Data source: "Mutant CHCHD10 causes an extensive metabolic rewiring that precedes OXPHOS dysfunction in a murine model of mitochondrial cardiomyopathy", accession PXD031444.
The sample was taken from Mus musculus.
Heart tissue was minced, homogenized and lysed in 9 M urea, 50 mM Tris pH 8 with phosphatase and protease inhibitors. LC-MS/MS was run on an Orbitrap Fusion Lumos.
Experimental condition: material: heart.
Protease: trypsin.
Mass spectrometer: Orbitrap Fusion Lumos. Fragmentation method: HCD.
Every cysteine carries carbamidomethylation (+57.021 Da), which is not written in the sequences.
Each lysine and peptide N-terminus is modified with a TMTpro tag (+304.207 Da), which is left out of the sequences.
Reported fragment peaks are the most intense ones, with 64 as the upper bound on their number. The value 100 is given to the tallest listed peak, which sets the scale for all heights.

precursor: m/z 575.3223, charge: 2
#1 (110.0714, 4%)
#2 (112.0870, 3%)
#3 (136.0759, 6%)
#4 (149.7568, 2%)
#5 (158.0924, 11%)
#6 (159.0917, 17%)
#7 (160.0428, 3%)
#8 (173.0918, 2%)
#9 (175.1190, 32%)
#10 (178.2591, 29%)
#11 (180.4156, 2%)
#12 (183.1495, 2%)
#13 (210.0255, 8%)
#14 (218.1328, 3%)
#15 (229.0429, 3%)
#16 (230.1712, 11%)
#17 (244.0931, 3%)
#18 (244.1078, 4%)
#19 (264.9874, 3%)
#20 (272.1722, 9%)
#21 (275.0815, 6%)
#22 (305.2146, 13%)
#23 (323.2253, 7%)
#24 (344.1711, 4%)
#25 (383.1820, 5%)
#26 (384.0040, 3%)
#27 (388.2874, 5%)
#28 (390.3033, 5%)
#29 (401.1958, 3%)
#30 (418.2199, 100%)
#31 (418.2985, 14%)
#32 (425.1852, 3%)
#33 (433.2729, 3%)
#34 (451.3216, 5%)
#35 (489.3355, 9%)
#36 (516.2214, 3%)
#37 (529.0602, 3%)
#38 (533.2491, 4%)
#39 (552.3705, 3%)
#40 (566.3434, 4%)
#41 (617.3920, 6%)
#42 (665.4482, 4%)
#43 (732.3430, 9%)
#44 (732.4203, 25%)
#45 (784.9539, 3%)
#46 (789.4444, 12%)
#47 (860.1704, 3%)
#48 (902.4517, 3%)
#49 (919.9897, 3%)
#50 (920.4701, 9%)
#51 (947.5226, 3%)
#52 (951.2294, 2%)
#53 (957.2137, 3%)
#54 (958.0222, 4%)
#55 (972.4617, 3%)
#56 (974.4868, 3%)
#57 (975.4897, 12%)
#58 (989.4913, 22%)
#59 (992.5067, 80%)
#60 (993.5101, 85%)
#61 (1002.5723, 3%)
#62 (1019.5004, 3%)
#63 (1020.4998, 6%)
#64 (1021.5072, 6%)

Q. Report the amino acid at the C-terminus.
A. Arginine (R).

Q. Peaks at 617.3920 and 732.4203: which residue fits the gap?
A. Gap 115.0283: aspartate (D), residue mass 115.0269.

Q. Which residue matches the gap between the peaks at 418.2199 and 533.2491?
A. They sit 115.0292 apart, and that matches aspartate (D) (residue mass 115.0269).

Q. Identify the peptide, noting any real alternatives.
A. LAQDGWR - confident

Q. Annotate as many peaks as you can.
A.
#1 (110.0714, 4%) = ?
#2 (112.0870, 3%) = imm(R-NH3)
#3 (136.0759, 6%) = ?
#4 (149.7568, 2%) = ?
#5 (158.0924, 11%) = y1-NH3
#6 (159.0917, 17%) = imm(W)
#7 (160.0428, 3%) = ?
#8 (173.0918, 2%) = ?
#9 (175.1190, 32%) = y1
#10 (178.2591, 29%) = ?
#11 (180.4156, 2%) = ?
#12 (183.1495, 2%) = ?
#13 (210.0255, 8%) = ?
#14 (218.1328, 3%) = ?
#15 (229.0429, 3%) = ?
#16 (230.1712, 11%) = ?
#17 (244.0931, 3%) = ?
#18 (244.1078, 4%) = ?
#19 (264.9874, 3%) = ?
#20 (272.1722, 9%) = ?
#21 (275.0815, 6%) = ?
#22 (305.2146, 13%) = tag ion
#23 (323.2253, 7%) = ?
#24 (344.1711, 4%) = y2-NH3
#25 (383.1820, 5%) = ?
#26 (384.0040, 3%) = ?
#27 (388.2874, 5%) = ?
#28 (390.3033, 5%) = a1
#29 (401.1958, 3%) = y3-NH3
#30 (418.2199, 100%) = y3
#31 (418.2985, 14%) = b1
#32 (425.1852, 3%) = ?
#33 (433.2729, 3%) = ?
#34 (451.3216, 5%) = ?
#35 (489.3355, 9%) = b2
#36 (516.2214, 3%) = y4-NH3
#37 (529.0602, 3%) = ?
#38 (533.2491, 4%) = y4
#39 (552.3705, 3%) = ?
#40 (566.3434, 4%) = ?
#41 (617.3920, 6%) = b3
#42 (665.4482, 4%) = ?
#43 (732.3430, 9%) = y6
#44 (732.4203, 25%) = b4
#45 (784.9539, 3%) = ?
#46 (789.4444, 12%) = b5
#47 (860.1704, 3%) = ?
#48 (902.4517, 3%) = ?
#49 (919.9897, 3%) = ?
#50 (920.4701, 9%) = ?
#51 (947.5226, 3%) = ?
#52 (951.2294, 2%) = ?
#53 (957.2137, 3%) = ?
#54 (958.0222, 4%) = ?
#55 (972.4617, 3%) = ?
#56 (974.4868, 3%) = ?
#57 (975.4897, 12%) = ?
#58 (989.4913, 22%) = ?
#59 (992.5067, 80%) = ?
#60 (993.5101, 85%) = ?
#61 (1002.5723, 3%) = ?
#62 (1019.5004, 3%) = ?
#63 (1020.4998, 6%) = ?
#64 (1021.5072, 6%) = ?

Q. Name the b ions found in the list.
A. b1, b2, b3, b4 and b5.

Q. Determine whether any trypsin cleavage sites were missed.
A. None present.